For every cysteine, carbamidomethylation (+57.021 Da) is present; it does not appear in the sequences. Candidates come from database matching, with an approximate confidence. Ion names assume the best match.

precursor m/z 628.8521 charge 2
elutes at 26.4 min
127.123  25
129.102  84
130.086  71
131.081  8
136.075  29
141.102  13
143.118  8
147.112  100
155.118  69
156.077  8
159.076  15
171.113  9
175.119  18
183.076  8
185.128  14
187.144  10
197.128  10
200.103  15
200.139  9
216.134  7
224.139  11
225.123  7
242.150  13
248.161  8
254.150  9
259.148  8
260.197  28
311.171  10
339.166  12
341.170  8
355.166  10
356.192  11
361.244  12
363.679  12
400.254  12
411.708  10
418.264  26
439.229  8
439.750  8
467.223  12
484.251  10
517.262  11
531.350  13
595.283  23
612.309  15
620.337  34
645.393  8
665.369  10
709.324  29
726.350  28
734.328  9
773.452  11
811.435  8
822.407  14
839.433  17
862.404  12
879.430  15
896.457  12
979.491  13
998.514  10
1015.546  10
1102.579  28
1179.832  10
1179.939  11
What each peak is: 147.11 (y1 +K) | 260.20 (y2 +I) | 361.24 (y3 +T) | 418.26 (y4 +G) | 531.35 (y5 +L) | 645.39 (y6 +N) | 773.45 (y7 +Q) | 1015.55 (y9 +NQ) | 1102.58 (y10 +S) | 155.12 (b1 +[Delta:H(2)C(2)]-K) | 242.15 (b2 +S) | 356.19 (b3 +N) | 484.25 (b4 +Q) | 612.31 (b5 +Q) | 726.35 (b6 +N) | 363.68 (b6(2+)) | 839.43 (b7 +L) | 896.46 (b8 +G) | 129.10 (y1-H2O) | 130.09 (y1-NH3) | 400.25 (y4-H2O) | 998.51 (y9-NH3) | 224.14 (b2-H2O) | 225.12 (b2-NH3) | 339.17 (b3-NH3) | 467.22 (b4-NH3) | 595.28 (b5-NH3) | 709.32 (b6-NH3) | 355.17 (b6-NH3(2+)) | 822.41 (b7-NH3) | 411.71 (b7-NH3(2+)) | 879.43 (b8-NH3) | 979.49 (b9-H2O) | 127.12 (a1) | 811.44 (a7) | 620.34 (p-NH3(2+)) | 131.08 (internal GT-CO) | 143.12 (internal LG-CO) | 159.08 (internal GT) | 171.11 (internal LG)
Peptide matches: {"[Delta:H(2)C(2)]-KSNQQNLGTIK": "probable"}
Precursor error: +1.0 ppm; Matched intensity: 77%; Bond coverage: 10 of 10; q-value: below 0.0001; Protein: Ribonucleoside-diphosphate reductase large subunit (RRM1, P23921); Protein's organism: Homo sapiens; Measured neutral mass: 1255.690 Da; Order not shown by the fragments: none

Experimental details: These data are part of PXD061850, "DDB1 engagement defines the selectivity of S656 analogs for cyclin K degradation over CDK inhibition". The sample was sourced from Homo sapiens. Sample details: strain: OCI-AML5; material: cells. Protease: trypsin. Mass spectrometer: Q Exactive HF. Fragmentation method: HCD.